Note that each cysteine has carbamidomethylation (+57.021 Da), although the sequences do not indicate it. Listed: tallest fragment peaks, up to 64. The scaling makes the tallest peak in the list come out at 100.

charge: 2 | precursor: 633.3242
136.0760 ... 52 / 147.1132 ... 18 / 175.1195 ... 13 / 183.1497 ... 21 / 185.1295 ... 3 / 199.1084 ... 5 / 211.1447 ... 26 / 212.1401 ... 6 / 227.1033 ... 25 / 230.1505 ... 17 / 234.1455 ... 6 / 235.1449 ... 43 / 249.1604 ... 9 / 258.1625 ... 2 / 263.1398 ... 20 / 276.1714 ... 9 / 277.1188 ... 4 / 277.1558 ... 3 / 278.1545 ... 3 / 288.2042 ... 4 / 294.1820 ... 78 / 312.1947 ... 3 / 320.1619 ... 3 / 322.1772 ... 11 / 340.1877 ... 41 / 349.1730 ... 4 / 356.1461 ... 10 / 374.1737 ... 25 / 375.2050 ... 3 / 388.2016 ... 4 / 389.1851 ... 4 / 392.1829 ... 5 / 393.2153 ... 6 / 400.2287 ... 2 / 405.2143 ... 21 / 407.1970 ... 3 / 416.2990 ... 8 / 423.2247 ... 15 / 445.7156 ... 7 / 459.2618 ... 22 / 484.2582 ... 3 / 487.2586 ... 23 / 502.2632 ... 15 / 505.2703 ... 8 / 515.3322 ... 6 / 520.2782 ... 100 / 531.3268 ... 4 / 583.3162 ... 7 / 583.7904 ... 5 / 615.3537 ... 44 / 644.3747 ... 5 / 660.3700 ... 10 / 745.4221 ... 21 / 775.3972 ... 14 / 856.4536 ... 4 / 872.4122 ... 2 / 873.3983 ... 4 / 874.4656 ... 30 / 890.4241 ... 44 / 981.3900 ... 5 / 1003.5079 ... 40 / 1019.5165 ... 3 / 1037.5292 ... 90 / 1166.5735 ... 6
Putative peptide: VYLN[Deamidated]DEDKLR (0.99)
Theoretical neutral mass: 1264.6299 Da; Precursor mass error: +3.1 ppm; Matched intensity: 29%; Protein match: Uncharacterized protein (A0A8R2AQY1); Measured neutral mass: 1264.634 Da; Order not shown by the fragments: none
Interpreted peaks: y_1 = 175.1195 | y_2 = 288.2042 | y_3 = 416.2990 | y_4 = 531.3268 | y_5 = 660.3700 | y_6 = 775.3972 | y_6²⁺ = 388.2016 | y_7 = 890.4241 | y_7²⁺ = 445.7156 | y_8 = 1003.5079 | y_8²⁺ = 502.2632 | y_9 = 1166.5735 | y_9²⁺ = 583.7904 | b_2 = 263.1398 | y_5-NH3²⁺ = 322.1772 | y_7-H2O = 872.4122 | y_7-NH3 = 873.3983 | a_2 = 235.1449 | YLN[Deamidated] internal = 392.1829 | Y immonium = 136.0760

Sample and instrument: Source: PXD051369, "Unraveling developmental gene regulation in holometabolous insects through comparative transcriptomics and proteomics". The specimen is from Bombyx mori. Sample conditions: material: whole animal; time: pupa, day 3 post-pupation; stage: pupa. Peptides were generated by digestion with trypsin. Tandem mass spectra were obtained on Orbitrap Exploris 480 by means of HCD fragmentation.